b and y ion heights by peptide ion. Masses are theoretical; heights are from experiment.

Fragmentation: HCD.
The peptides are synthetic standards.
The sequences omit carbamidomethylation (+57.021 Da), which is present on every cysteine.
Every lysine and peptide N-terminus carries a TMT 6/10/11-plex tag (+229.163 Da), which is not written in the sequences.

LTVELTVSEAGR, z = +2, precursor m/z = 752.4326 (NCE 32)
175.119 (I=39) (y1)
232.140 (I=4) (y2)
303.178 (I=85) (y3)
343.254 (I=100) (b1)
432.220 (I=3) (y4)
444.302 (I=33) (b2)
519.252 (I=8) (y5)
543.370 (I=22) (b3)
618.321 (I=9) (y6)
672.413 (I=41) (b4)
785.497 (I=52) (b5)
832.452 (I=34) (y8)
886.545 (I=25) (b6)
961.495 (I=36) (y9)
985.613 (I=16) (b7)
1060.563 (I=33) (y10)
1072.645 (I=12) (b8)
1161.611 (I=95) (y11)
1201.688 (I=21) (b9)
1272.725 (I=6) (b10)
1329.746 (I=16) (b11)

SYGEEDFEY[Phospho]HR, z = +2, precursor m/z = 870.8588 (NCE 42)
175.119 (I=100) (y1)
312.178 (I=19) (y2)
317.202 (I=46) (b1)
480.266 (I=17) (b2)
537.287 (I=11) (b3)
555.208 (I=19) (y3)
666.330 (I=22) (b4)
684.250 (I=4) (y4)
795.372 (I=10) (b5)
831.319 (I=39) (y5)
910.399 (I=59) (b6)
946.345 (I=6) (y6)
1057.468 (I=10) (b7)
1186.510 (I=17) (b8)
1261.452 (I=5) (y9)

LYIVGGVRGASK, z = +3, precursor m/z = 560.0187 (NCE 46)
343.254 (I=76) (b1)
374.237 (I=3) (y5(2+))
376.276 (I=20) (y1)
423.772 (I=1) (y6(2+))
463.308 (I=32) (y2)
480.793 (I=5) (y8(2+))
506.318 (I=100) (b2)
530.327 (I=6) (y9(2+))
534.345 (I=15) (y3)
544.345 (I=4) (b8(2+))
572.856 (I=1) (b9(2+))
586.869 (I=7) (y10(2+))
591.366 (I=50) (y4)
608.374 (I=1) (b10(2+))
619.402 (I=70) (b3)
651.890 (I=1) (b11(2+))
668.401 (I=12) (y11(2+))
718.470 (I=18) (b4)
747.467 (I=4) (y5)
775.492 (I=16) (b5)
832.513 (I=28) (b6)
903.557 (I=8) (y7)
931.581 (I=6) (b7)
960.579 (I=9) (y8)
1059.647 (I=9) (y9)
1172.731 (I=3) (y10)
1335.795 (I=3) (y11)

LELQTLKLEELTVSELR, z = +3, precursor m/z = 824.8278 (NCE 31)
175.119 (I=27) (y1)
288.203 (I=100) (y2)
343.254 (I=18) (b1)
472.297 (I=27) (b2)
585.381 (I=9) (b3)
642.918 (I=55) (b7(2+))
699.460 (I=36) (b8(2+))
704.394 (I=9) (y6)
713.440 (I=9) (b4)
763.982 (I=45) (b9(2+))
773.456 (I=18) (y11(2+))
814.487 (I=9) (b5)
817.478 (I=18) (y7)
828.503 (I=45) (b10(2+))
880.522 (I=18) (y13(2+))
885.045 (I=27) (b11(2+))
935.569 (I=27) (b12(2+))
944.551 (I=18) (y14(2+))
946.520 (I=18) (y8)
985.103 (I=18) (b13(2+))
1001.093 (I=27) (y15(2+))
1028.619 (I=18) (b14(2+))
1065.615 (I=36) (y16(2+))
1075.563 (I=18) (y9)
1093.140 (I=73) (b15(2+))
1149.682 (I=27) (b16(2+))
1188.647 (I=18) (y10)

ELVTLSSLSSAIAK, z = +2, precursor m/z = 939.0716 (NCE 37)
359.213 (I=80) (b1)
376.276 (I=64) (y1)
447.313 (I=72) (y2)
472.297 (I=100) (b2)
560.397 (I=34) (y3)
571.365 (I=89) (b3)
631.434 (I=21) (y4)
672.413 (I=70) (b4)
718.466 (I=23) (y5)
785.497 (I=38) (b5)
805.498 (I=41) (y6)
872.529 (I=34) (b6)
918.582 (I=17) (y7)
959.561 (I=19) (b7)
1005.614 (I=27) (y8)
1072.645 (I=11) (b8)
1092.646 (I=50) (y9)
1159.677 (I=12) (b9)
1205.730 (I=22) (y10)
1246.709 (I=5) (b10)
1306.778 (I=42) (y11)
1317.746 (I=10) (b11)
1405.846 (I=15) (y12)
1430.830 (I=12) (b12)
1501.867 (I=7) (b13)
1518.930 (I=10) (y13)

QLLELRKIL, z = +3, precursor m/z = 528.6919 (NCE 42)
132.102 (I=2) (y1)
245.186 (I=2) (y2)
358.229 (I=52) (b1)
379.776 (I=32) (y4(2+))
436.318 (I=100) (y5(2+))
471.313 (I=61) (b2)
491.816 (I=11) (b6(2+))
500.839 (I=4) (y6(2+))
557.381 (I=8) (y7(2+))
584.397 (I=36) (b3)
602.444 (I=19) (y3)
613.924 (I=10) (y8(2+))
670.445 (I=1) (b7(2+))
713.440 (I=59) (b4)
758.545 (I=1) (y4)
826.524 (I=5) (b5)
871.629 (I=1) (y5)
982.625 (I=3) (b6)
1000.672 (I=2) (y6)
1113.756 (I=2) (y7)
1226.840 (I=2) (y8)

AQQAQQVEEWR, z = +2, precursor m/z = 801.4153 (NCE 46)
175.119 (I=100) (y1)
301.207 (I=84) (b1)
361.198 (I=98) (y2)
429.266 (I=85) (b2)
490.241 (I=21) (y3)
557.324 (I=97) (b3)
619.283 (I=8) (y4)
628.362 (I=61) (b4)
718.352 (I=8) (y5)
756.420 (I=46) (b5)
846.410 (I=5) (y6)
884.479 (I=23) (b6)
974.469 (I=3) (y7)
983.547 (I=4) (b7)
1045.506 (I=6) (y8)
1112.590 (I=1) (b8)
1173.565 (I=3) (y9)
1301.623 (I=2) (y10)

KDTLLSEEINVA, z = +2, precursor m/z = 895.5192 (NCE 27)
189.123 (I=1) (y2)
303.166 (I=2) (y3)
558.855 (I=3) (b6(2+))
623.376 (I=8) (b7(2+))
687.898 (I=54) (b8(2+))
702.455 (I=4) (b2)
744.440 (I=48) (b9(2+))
801.461 (I=100) (b10(2+))
803.503 (I=1) (b3)
850.995 (I=54) (b11(2+))
916.587 (I=2) (b4)
1029.671 (I=3) (b5)
1116.703 (I=1) (b6)
1245.745 (I=2) (b7)
1374.788 (I=4) (b8)
1487.872 (I=2) (b9)